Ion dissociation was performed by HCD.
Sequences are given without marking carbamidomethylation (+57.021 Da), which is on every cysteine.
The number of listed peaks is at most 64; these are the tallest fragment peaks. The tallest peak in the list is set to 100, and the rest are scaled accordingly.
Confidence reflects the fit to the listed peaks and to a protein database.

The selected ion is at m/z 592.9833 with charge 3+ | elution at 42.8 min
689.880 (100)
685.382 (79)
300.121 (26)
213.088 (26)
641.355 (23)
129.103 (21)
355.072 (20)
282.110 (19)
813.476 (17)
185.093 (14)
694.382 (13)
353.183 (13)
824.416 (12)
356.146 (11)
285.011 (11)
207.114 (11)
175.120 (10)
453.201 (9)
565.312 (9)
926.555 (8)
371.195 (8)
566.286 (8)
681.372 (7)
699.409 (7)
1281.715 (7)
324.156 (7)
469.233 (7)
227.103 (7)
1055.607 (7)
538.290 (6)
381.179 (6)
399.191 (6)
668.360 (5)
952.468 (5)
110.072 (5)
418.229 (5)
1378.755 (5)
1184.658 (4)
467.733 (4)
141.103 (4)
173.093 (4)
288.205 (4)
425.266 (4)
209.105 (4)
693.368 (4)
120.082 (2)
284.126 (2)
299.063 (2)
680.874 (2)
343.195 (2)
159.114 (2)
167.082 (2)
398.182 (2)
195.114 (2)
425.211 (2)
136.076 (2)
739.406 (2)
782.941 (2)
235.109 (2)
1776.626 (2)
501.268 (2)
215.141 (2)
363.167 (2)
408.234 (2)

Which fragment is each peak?
immonium H 110.07 | immonium Y 136.08 | y1 175.12 | a2 185.09 | int(PP) 195.11 | b2 213.09 | int(PE) 227.10 | b3-H2O 282.11 | y2 288.21 | b3 300.12 | int(PPE) 324.16 | y5 2+ 343.20 | int(PEE) 356.15 | a4 371.20 | b4-H2O 381.18 | int(PYH) 398.18 | b4 399.19 | y3-NH3 408.23 | y3 425.27 | int(PPEE) 453.20 | int(PEEL) 469.23 | int(PPEEL) 566.29 | y10 2+ 641.36 | y5-NH3 668.36 | y11-H2O 2+ 680.87 | y11-NH3 2+ 681.37 | y5 685.38 | y11 2+ 689.88 | int(PPEELK) 694.38 | y13 2+ 782.94 | y6 813.48 | y7 926.56 | y8 1055.61 | y9 1184.66 | y10 1281.72 | y11 1378.76

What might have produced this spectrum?
* PDSVPPEELKPYHIR, 0.99

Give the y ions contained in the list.
y1, y2, y3, y5, y6, y7, y8, y9, y10, y11 and y13.

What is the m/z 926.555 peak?
m/z 926.555 is due to y7, that is, the last 7 residues (LKPYHIR), charge 1+.

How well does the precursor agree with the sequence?
Calculated m/z: 592.9808; error: +4.2 ppm.